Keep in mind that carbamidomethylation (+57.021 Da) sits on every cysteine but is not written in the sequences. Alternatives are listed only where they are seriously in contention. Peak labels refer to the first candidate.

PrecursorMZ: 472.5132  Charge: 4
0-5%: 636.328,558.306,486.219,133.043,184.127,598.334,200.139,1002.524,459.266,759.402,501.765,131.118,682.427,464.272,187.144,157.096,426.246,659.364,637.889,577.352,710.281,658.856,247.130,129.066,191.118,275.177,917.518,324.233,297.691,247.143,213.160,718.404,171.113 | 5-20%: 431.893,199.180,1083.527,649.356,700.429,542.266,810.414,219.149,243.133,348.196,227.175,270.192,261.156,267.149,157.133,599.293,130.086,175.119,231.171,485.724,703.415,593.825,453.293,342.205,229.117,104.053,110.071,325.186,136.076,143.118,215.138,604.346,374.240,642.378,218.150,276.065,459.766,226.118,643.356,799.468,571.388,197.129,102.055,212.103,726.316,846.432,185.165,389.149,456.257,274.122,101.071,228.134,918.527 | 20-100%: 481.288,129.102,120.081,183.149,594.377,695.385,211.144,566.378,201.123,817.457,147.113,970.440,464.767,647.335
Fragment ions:
b4 481.288
y1-H2O 129.102
b5 594.377
y7 695.385
a5 566.378
y1 147.113
y9 970.440
y12²⁺ 647.335
y12³⁺ 431.893
y10 1083.527
y10²⁺ 542.266
y8 810.414
y7²⁺ 348.196
b2 270.192
y3 261.156
y1-NH3 130.086
b3-H2O²⁺ 175.119
y9²⁺ 485.724
a4 453.293
immonium H 110.071
int IPN 325.186
y4 374.240
int ICD 389.149
int IGG 228.134
immonium C(cam) 133.043
b3²⁺ 184.127
y6 598.334
b5-NH3 577.352
b5²⁺ 297.691
Candidates:
1) RIPNLPIICDPSHIGGK | 0.99
Molecular formula: C83H139N25O23S; Mass error: +2.1 ppm; Intensity explained: 45%; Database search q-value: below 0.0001; Measured neutral mass: 1886.024 Da

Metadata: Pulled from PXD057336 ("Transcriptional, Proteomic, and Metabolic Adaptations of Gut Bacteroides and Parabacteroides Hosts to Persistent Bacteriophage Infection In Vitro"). The digesting enzyme was trypsin. The instrument was Orbitrap Exploris 480, and the fragmentation method was HCD.